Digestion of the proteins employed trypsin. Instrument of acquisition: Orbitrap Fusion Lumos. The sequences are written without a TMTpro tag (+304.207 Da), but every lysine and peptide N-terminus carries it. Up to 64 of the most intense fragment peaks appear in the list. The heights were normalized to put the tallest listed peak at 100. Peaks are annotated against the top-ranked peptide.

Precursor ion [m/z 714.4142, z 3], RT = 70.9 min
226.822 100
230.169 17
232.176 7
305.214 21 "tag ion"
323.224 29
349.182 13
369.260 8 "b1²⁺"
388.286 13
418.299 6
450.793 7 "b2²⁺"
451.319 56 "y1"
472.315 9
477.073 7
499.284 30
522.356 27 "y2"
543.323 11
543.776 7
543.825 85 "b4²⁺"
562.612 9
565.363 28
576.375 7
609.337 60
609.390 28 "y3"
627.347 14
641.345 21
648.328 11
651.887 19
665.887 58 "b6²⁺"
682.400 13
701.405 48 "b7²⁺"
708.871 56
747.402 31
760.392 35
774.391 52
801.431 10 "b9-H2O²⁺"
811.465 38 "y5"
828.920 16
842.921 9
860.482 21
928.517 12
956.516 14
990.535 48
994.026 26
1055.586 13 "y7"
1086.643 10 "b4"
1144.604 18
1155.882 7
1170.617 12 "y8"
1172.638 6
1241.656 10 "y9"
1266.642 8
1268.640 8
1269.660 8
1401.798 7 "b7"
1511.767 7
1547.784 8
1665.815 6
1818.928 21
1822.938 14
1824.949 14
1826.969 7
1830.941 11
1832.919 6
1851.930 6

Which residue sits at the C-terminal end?
Lysine (K)

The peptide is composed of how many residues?
Residues: 11.

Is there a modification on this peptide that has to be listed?
None to report.

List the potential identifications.
KYADMLAMSAK
Assignment confidence: confident

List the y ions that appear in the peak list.
y1, y2, y3, y5, y7, y8 and y9.

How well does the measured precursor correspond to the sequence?
Compared with the calculated m/z (714.4141), the error amounts to +0.1 ppm.

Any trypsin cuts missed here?
1 found, after K1.

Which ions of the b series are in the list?
b1, b2, b4, b6 and b7.